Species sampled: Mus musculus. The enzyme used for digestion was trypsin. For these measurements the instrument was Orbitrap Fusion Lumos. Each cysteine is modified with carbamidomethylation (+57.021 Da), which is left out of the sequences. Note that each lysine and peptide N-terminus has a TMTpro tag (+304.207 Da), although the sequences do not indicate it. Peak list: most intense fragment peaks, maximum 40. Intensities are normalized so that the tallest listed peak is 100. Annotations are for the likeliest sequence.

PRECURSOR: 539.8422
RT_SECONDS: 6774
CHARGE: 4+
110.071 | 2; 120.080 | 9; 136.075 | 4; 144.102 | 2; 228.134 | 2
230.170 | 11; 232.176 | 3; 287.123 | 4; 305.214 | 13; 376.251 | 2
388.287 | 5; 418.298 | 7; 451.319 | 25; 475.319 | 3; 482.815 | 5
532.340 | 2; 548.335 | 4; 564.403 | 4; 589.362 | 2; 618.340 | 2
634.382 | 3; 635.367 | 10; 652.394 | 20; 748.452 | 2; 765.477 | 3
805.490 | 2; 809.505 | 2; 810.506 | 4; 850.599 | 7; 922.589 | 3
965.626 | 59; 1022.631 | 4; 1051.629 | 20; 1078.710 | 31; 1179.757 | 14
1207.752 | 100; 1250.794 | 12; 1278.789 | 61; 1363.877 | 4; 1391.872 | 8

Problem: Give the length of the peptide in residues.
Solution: 11 residues long.

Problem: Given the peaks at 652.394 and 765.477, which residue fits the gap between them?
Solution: The spacing of 113.083 matches leucine or isoleucine (L/I), whose residue mass is 113.084.

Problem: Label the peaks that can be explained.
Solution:
internal LN: 228.134
intact tag: 305.214
b1: 418.298
y1: 451.319
internal KD: 548.335
y3-H2O: 634.382
y3-NH3: 635.367
y3: 652.394
y4-NH3: 748.452
y4: 765.477
b2: 850.599
b3: 965.626
b4: 1078.710
a5: 1179.757
b5: 1207.752
a6: 1250.794
b6: 1278.789
a7: 1363.877
b7: 1391.872

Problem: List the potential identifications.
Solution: LKDLEALLNSK
Chance of being right: 0.99

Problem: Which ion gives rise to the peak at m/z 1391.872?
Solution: That's b7 at m/z 1391.872, in other words the first 7 residues (LKDLEAL), charge 1+.

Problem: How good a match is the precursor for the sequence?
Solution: The theoretical m/z is 539.8422, which gives an error of 0.0 ppm.

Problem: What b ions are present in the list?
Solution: b1, b2, b3, b4, b5, b6 and b7.

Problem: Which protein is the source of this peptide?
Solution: Prelamin-A/C (Lmna, P48678), residues 134 to 144.